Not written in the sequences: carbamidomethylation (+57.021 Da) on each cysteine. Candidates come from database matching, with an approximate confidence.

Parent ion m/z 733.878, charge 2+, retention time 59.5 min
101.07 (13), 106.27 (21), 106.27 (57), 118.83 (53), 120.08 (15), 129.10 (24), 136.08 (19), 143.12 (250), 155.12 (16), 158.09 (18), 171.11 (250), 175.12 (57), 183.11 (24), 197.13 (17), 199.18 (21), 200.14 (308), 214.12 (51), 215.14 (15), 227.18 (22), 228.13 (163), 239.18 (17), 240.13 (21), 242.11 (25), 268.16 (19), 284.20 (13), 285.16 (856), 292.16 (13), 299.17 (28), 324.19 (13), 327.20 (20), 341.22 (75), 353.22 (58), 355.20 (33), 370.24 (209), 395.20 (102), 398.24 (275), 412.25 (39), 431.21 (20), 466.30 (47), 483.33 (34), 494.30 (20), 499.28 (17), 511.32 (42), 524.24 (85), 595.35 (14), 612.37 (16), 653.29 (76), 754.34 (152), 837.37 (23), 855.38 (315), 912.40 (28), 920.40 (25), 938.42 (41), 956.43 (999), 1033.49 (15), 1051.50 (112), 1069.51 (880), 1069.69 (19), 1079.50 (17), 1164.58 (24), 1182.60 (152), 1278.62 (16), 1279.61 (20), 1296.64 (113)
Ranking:
1) AVNILTTTEEGYR (0.99)
Formula: C63H103N17O23
Calculated monoisotopic mass: 1465.7413 Da
Explained intensity: 90%
Backbone bonds with an ion: 10 of 12
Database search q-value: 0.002
Neutral mass: 1465.741 Da
Termini: one end was not made by the enzyme
Order not fixed by the main ion series: A1-V2, G11-Y12
Fragment ions:
136.08 imm Y
143.12 a(2)
158.09 y(1)-NH3
171.11 b(2)
175.12 y(1)
197.13 internal LT-H2O
199.18 internal IL-CO
200.14 internal NI-CO
214.12 internal VN
215.14 internal LT
227.18 internal IL
228.13 internal NI
285.16 b(3)
327.20 internal VNI
341.22 internal NIL
370.24 a(4)
395.20 y(3)
398.24 b(4)
483.33 a(5)
494.30 b(5)-NH3
511.32 b(5)
524.24 y(4)
595.35 b(6)-NH3
612.37 b(6)
653.29 y(5)
754.34 y(6)
837.37 y(7)-H2O
855.38 y(7)
938.42 y(8)-H2O
956.43 y(8)
1051.50 y(9)-H2O
1069.51 y(9)
1164.58 y(10)-H2O
1182.60 y(10)
1278.62 y(11)-H2O
1279.61 y(11)-NH3
1296.64 y(11)

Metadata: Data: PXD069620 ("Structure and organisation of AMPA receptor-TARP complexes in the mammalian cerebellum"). Derived from Sus scrofa domesticus. Sample details: material: cerebellar synaptosome AMPA receptor complexes; treatment: GluA4 nanobody (Nb74) pull-down. The digest was prepared with trypsin. Mass spectrometer Q Exactive Plus, fragmentation HCD.